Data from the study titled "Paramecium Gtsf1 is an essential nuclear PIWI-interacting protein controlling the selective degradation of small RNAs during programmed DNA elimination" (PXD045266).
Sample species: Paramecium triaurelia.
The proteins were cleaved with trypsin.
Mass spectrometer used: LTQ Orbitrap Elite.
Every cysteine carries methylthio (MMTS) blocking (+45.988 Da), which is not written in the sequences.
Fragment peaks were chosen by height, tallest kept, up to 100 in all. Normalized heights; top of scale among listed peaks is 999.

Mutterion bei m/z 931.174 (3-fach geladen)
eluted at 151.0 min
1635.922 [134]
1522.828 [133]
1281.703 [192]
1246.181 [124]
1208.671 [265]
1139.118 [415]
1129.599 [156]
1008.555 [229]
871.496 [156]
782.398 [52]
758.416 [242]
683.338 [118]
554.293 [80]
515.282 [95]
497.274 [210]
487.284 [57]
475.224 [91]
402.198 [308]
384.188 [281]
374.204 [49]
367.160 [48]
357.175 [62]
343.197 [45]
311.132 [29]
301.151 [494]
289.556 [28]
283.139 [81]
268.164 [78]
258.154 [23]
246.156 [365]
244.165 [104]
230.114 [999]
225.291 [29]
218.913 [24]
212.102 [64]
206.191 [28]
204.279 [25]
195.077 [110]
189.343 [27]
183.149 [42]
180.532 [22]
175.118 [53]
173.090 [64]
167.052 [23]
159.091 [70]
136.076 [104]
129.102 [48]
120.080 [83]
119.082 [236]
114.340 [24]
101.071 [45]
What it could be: {"TQATLGEVENILNTVSLHIGLINDAR": 0.99}
Modifications: none; Chemical formula: C120H203N35O41; Calculated mass: 2790.4876 Da; Cleavages seen: 13 of 25; Protein match: Uncharacterized protein (PSON_ATCC_30995.1.T0020045, A0A8S1JX71); Location: 116-141; Neutral mass: 2790.500 Da; Order not shown by the fragments: T1-Q2, G6-I11, N13-V15, S16-L17, G20-I22, N23-D24
Ions assigned: b2 at 230.114, b3 at 301.151, y21++ at 1139.118, y2 at 246.156, b4 at 402.198, b4-H2O at 384.188, y11 at 1208.671, y7 at 758.416, y9 at 1008.555, b5-H2O at 497.274, y24++ at 1281.703, y8 at 871.496, y15 at 1635.922, y14 at 1522.828, y23++ at 1246.181, b7-H2O at 683.338, b5 at 515.282, y4 at 475.224, b3-H2O at 283.139, b6-H2O at 554.293, b2-H2O at 212.102, internal ENI at 357.175, a5 at 487.284, y1 at 175.118, b8-H2O at 782.398, a4 at 374.204, internal ATLG at 343.197, imm. Q at 101.071